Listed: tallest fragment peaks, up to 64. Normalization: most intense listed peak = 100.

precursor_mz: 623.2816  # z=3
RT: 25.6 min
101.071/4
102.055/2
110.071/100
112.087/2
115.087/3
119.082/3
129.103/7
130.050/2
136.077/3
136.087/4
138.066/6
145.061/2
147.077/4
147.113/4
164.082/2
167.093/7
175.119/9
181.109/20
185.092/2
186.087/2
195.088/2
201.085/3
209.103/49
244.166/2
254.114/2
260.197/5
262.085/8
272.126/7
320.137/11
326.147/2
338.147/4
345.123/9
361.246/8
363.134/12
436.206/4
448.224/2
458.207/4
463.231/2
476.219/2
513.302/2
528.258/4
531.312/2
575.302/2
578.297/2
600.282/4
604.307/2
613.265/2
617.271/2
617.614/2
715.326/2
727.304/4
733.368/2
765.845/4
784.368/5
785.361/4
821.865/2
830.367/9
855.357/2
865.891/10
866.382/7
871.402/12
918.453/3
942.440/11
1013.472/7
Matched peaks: 101.071 (imm. Q), 102.055 (imm. E), 110.071 (imm. H), 112.087 (imm. R-NH3), 145.061 (int. SG), 175.119 (y1), 181.109 (a2), 186.087 (int. GQ), 201.085 (int. AE), 209.103 (b2), 320.137 (b3-H2O), 338.147 (b3), 436.206 (y7^2), 613.265 (b6), 617.271 (parent-H2O^3), 617.614 (parent-NH3^3), 715.326 (y14^2), 727.304 (b8), 765.845 (y15^2), 784.368 (y6), 821.865 (y16-NH3^2), 830.367 (y16^2), 855.357 (b9), 865.891 (y17^2), 871.402 (y7), 942.440 (y8), 1013.472 (y9)
Sequence: HAETSSGGQAASSH[Carbamidomethyl]EQAR
Posterior probability: 60%
Alternative assignments: HAETSSGGQAASSHE[Carbamidomethyl]QAR 10%; none of these 30%
Measured neutral mass: 1866.823 Da

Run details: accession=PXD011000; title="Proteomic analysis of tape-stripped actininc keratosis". The sample derives from Homo sapiens. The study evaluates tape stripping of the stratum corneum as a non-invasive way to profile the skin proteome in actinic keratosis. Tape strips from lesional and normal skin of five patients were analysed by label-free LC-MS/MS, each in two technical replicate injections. The sample: material: skin stratum corneum (tape strip); clinical group: normal skin. Protein cleavage by trypsin. Instrument: Q Exactive, HCD.